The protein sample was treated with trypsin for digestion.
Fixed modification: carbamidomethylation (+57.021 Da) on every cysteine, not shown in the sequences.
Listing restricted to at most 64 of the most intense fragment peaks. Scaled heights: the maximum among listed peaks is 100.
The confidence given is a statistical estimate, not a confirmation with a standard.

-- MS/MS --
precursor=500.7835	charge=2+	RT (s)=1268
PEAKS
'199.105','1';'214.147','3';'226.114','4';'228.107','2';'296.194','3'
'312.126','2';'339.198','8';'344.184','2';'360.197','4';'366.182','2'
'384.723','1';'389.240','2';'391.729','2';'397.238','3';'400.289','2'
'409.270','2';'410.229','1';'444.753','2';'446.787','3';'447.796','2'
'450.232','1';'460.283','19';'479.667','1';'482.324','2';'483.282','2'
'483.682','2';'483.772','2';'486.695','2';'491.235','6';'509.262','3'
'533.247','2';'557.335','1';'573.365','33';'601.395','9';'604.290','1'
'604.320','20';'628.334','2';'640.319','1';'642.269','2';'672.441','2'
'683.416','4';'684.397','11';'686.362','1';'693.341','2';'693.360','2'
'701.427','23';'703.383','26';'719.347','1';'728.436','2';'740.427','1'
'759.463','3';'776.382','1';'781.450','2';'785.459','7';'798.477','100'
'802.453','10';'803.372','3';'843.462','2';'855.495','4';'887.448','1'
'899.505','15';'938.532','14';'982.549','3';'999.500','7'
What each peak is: 360.197 [y3+], 491.235 [y4+], 604.320 [y5+], 703.383 [y6+], 802.453 [y7+], 899.505 [y8+], 199.105 [b2+], 397.238 [b4+], 686.362 [y6-NH3+], 296.194 [internal-PVV]
Candidate sequences:
* TPVVIMQGR	0.99
PTMs: none
Elemental formula: C43H77N13O12S
Intensity explained: 22%
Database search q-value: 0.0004
Stretches of unproven order: Q7-R9